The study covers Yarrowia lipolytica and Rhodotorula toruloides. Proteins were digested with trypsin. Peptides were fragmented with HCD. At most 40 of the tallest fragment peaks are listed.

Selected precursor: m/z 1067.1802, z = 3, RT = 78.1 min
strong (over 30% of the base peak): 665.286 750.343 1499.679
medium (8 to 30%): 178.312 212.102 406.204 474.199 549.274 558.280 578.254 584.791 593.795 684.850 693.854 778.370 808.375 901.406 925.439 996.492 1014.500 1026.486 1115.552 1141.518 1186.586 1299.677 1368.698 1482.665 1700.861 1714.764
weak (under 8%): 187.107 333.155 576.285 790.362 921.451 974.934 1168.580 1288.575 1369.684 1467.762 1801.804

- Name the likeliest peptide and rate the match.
  TLYGHQNSITALSVSQPNFDTFISGDSSGR
Conf.: confident

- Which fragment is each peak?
  187.107  internal-SV
212.102  internal-PN
406.204  y4
474.199  internal-PNFD
549.274  b10-H2O(2+)
558.280  b10(2+)
578.254  y6
584.791  b11-H2O(2+)
593.795  b11(2+)
665.286  y7
684.850  b13-H2O(2+)
693.854  b13(2+)
750.343  y14(2+)
778.370  y8
925.439  y9
996.492  b9-H2O
1014.500  b9
1026.486  y10
1115.552  b10
1141.518  y11
1168.580  b11-H2O
1186.586  b11
1288.575  y12
1299.677  b12
1368.698  b13-H2O
1369.684  b13-NH3
1467.762  b14-H2O
1499.679  y14
1700.861  b16
1714.764  y16